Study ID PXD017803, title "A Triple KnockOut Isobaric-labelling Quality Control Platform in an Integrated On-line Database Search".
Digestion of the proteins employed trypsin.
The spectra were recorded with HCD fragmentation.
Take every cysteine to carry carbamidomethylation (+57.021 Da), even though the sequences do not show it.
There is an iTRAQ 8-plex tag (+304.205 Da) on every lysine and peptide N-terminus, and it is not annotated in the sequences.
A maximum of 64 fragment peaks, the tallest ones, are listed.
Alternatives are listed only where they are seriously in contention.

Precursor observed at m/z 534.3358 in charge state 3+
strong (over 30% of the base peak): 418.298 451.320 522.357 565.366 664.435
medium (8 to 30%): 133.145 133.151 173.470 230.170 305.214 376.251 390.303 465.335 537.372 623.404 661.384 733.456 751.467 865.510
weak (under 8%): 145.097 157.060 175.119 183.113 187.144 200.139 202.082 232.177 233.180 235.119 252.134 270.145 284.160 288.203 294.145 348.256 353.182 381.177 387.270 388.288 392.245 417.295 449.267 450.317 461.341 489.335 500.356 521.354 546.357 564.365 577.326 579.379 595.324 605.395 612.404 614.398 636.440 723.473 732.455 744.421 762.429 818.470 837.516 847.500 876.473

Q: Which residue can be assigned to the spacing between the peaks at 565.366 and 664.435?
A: The spacing of 99.069 matches valine (V), whose residue mass is 99.068.

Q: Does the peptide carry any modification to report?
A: No, none.

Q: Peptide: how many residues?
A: Length: 9 residues.

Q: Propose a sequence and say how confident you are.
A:
  LFVSNLTAK [confident]

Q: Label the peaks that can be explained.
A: 565.366 b2, 418.298 b1, 522.357 y2, 451.320 y1, 664.435 b3, 733.456 b4-H2O, 305.214 intact tag, 623.404 y3, 390.303 a1, 865.510 b5, 537.372 a2, 751.467 b4, 636.440 a3, 202.082 internal SN, 837.516 a5, 847.500 b5-H2O, 723.473 a4, 605.395 y3-H2O

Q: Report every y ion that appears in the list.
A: y1, y2 and y3.

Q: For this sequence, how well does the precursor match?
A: m/z calculated: 534.3343. Resulting error: +2.9 ppm.

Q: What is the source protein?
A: Essential nuclear protein 1 (ENP1, P38333), residues 265 to 273.

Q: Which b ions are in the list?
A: b1, b2, b3, b4 and b5.